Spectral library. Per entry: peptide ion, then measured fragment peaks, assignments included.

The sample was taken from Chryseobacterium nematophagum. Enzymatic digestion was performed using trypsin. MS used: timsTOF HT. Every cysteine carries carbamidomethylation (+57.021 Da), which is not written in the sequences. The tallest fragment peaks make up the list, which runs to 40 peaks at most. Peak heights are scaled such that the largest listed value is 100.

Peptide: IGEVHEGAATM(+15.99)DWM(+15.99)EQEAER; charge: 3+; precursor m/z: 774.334
375.20|5 y3
504.24|4 y4
504.25|6
547.74|5 y8²⁺
632.30|10 y5
665.32|4 b6
747.33|4
761.34|23 y6
793.38|5 b8
864.42|6 b9
908.38|26 y7
947.46|4 b10-H2O
965.47|5 b10
1094.50|5 b11-H2O
1095.46|6
1112.51|5 b11
1209.48|4 y9
1227.54|19 b12
1356.52|10 y10
1385.62|16 a13
1413.61|11 b13
1457.57|6 y11
1546.24|5
1546.76|7
1560.65|11 b14
1689.69|6 b15
1818.76|4
2146.86|6 b19
2207.89|7 y19
2238.97|9
2256.99|33
2284.95|5
2302.98|31
2305.98|6
2318.06|14
2318.11|4
2320.15|7
2320.98|100 parent
2324.11|6
2326.08|4
Chance of being right: 99%

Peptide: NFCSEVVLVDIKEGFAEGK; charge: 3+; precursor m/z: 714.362
344.23|24
377.11|11 int CSE
415.22|13 int SEVV
422.15|12 b3
476.18|21
574.25|13
596.81|9 y11²⁺
608.31|12 y6
676.34|18 y18³⁺
688.33|10
737.35|24 y7
787.40|10
865.45|27 y8
891.44|14
978.53|16 y9
1006.47|100
1075.57|19
1093.55|40 y10
1101.56|35
1192.62|25 y11
1199.66|8
1305.71|58 y12
1306.69|9
1354.71|8
1404.77|40 y13
1426.75|9
1503.83|25 y14
1503.86|20
1614.87|9 y15-H2O
1632.90|25 y15
1701.93|9 y16-H2O
1719.92|62 y16
1825.95|13
1879.95|85 y17
2026.01|33
2036.00|20
2037.00|37
2107.01|12
2141.04|10
2141.20|8
Chance of being right: 99%